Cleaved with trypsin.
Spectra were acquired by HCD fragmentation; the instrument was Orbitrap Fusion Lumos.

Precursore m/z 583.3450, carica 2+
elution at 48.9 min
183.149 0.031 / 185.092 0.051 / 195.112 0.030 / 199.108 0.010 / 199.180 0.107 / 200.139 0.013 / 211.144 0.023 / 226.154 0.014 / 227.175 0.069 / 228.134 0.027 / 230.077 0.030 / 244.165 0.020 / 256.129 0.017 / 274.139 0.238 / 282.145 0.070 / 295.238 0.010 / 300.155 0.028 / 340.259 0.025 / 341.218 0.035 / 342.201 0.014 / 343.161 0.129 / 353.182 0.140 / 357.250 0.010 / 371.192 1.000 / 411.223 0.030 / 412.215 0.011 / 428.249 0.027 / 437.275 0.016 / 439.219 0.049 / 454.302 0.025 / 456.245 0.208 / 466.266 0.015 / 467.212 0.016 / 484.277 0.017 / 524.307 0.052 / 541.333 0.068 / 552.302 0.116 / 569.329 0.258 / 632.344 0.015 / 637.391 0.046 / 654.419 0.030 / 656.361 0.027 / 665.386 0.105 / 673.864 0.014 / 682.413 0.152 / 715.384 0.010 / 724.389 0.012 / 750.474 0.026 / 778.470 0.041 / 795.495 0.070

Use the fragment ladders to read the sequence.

Precursor at m/z 583.3450 and 2+, hence neutral mass 1164.675 Da.

y ladder (C-terminus first), start = water + proton (19.018):
y? 274.139: +255.121 = residues left unassigned
y? 371.192: +97.053 = P
y? 484.277: +113.085 = L/I
Difference between MH+ and the last y ion: 681.41 = residues left unassigned

The b series goes from the N-terminus, and its starting value is a proton (1.007):
b2 227.175: +226.168 = perhaps L/I + L/I
b3 342.201: +115.026 = D
b4 456.245: +114.044 = N
b5 569.329: +113.084 = L/I
b6 682.413: +113.084 = L/I
b7 795.495: +113.082 = L/I

Putting the steps together: <gap 226.168>DNLLLP<gap 255.121>. This is not a full sequence. Leu and Ile weigh the same, so both are written L.

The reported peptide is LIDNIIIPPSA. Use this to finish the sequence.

- LI: calculated 226.168, observed 226.168
- PSA: calculated 255.122, observed 255.121
Whole peptide: calculated 1164.675 Da, measured 1164.675.

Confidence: near certain
Fragment annotation: 183.15 [internal IP-CO] | 185.09 [internal PS] | 195.11 [internal PP] | 199.18 [a2] | 200.14 [internal NI-CO] | 211.14 [internal IP] | 227.18 [b2] | 228.13 [internal NI] | 230.08 [internal DN] | 256.13 [y3-H2O] | 274.14 [y3] | 282.15 [internal PPS] | 340.26 [internal III] | 341.22 [internal NII] | 342.20 [b3] | 343.16 [internal IDN] | 353.18 [y4-H2O] | 371.19 [y4] | 428.25 [a4] | 439.22 [b4-NH3] | 454.30 [internal NIII] | 456.25 [b4] | 466.27 [y5-H2O] | 484.28 [y5] | 541.33 [a5] | 552.30 [b5-NH3] | 569.33 [b5] | 654.42 [a6] | 665.39 [b6-NH3] | 682.41 [b6] | 778.47 [b7-NH3] | 795.50 [b7]